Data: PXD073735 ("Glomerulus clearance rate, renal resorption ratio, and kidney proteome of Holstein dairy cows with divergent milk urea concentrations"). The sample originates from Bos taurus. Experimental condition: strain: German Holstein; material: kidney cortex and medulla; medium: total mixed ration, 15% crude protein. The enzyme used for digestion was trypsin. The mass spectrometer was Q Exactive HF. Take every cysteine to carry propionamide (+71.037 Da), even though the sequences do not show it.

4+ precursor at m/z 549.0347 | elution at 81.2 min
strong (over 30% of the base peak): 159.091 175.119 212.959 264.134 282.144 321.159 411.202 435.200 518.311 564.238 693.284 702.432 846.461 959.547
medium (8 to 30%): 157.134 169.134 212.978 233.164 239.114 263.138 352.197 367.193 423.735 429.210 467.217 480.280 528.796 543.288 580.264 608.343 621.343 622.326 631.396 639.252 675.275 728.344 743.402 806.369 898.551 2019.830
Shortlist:
#1 THLPFHLLPPSFLEENCK	almost certain, 99%
PTMs: only the fixed ones; Molecular formula: C102H153N25O27S; Calculated mass: 2192.1088 Da; Cleavages seen: 11 of 17; Precursor neutral mass: 2192.110 Da
Peak annotations: 693.284 -> y(5); 959.547 -> b(8); 264.134 -> PPS-H2O internal; 282.144 -> PPS internal; 564.238 -> y(4); 321.159 -> y(2); 846.461 -> b(7); 435.200 -> y(3); 480.280 -> b(8)(2+); 239.114 -> b(2); 806.369 -> y(6); 429.210 -> PPSF internal; 367.193 -> b(6)(2+); 352.197 -> b(3); 528.796 -> b(9)(2+); 675.275 -> y(5)-H2O; 423.735 -> b(7)(2+)